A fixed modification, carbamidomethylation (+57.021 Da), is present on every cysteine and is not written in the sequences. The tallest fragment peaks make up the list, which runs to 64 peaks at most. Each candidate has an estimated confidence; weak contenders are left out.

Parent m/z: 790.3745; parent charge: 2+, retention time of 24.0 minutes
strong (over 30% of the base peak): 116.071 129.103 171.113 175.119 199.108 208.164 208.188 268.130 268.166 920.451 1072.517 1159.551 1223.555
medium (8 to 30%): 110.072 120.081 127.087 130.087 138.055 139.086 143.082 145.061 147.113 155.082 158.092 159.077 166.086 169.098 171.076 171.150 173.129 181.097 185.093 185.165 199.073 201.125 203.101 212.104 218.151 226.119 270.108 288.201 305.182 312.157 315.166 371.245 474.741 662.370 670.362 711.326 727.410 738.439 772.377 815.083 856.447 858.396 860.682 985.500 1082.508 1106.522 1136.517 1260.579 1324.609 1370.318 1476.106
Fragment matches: 158.092 [y1-17], 159.077 [b2], 175.119 [y1], 288.201 [y2], 662.370 [y5], 711.326 [y12^2], 727.410 [y6-64], 856.447 [y7-64], 920.451 [y7], 985.500 [y8-64], 1136.517 [y9], 1159.551 [y10-64], 1223.555 [y10], 1324.609 [y11]
Match: ASPTSSEEEQVM(ox)LR (prob. 0.99)
PTMs: oxidation on M12
Molecular formula: C63H106N18O27S
Mass error: +9.4 ppm
Explained intensity: 27%
Backbone bonds with an ion: 8 of 13
Organism: Felis catus

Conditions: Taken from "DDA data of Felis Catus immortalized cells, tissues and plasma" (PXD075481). Sample species: Felis catus. Recorded for this sample: material: brain tissue; health: healthy. The enzyme used for digestion was trypsin. The instrument was Q Exactive HF, and the fragmentation method was HCD.